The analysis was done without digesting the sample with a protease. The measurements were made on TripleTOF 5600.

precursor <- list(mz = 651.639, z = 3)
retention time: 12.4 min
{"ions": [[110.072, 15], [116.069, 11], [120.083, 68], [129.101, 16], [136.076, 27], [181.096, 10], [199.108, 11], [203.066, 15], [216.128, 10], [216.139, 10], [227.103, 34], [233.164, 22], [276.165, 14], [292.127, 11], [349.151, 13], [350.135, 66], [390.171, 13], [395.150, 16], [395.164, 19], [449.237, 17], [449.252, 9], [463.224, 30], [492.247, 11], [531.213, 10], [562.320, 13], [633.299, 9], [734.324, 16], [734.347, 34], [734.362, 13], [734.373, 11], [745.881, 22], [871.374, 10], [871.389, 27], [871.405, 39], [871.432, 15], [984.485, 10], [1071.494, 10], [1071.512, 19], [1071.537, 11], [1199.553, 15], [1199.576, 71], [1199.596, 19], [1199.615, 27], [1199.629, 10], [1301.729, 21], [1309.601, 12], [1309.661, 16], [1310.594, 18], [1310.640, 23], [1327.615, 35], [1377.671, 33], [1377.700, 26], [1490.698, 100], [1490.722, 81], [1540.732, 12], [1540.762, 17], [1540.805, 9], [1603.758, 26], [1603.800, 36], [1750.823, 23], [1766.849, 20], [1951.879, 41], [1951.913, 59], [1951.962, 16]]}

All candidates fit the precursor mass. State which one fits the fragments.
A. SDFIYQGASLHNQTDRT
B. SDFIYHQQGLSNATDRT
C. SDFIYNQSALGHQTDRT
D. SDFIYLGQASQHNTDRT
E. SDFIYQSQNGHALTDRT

The answer is A. Compare the matched b and y ions: 14 for A, 10 for B, 10 for C, 11 for D and 12 for E.

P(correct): 99%
Explained peaks:
- immonium H, 110.072
- immonium F, 120.083
- immonium Y, 136.076
- b2, 203.066
- y2, 276.165
- int. YQ, 292.127
- int. YQG, 349.151
- b3, 350.135
- b4, 463.224
- y4, 492.247
- y6, 734.347
- y7, 871.405
- y8, 984.485
- y9, 1071.512
- y11, 1199.576
- y12-H2O, 1309.601
- y12-NH3, 1310.594
- y12, 1327.615
- y13, 1490.698
- y14, 1603.800
- y15, 1750.823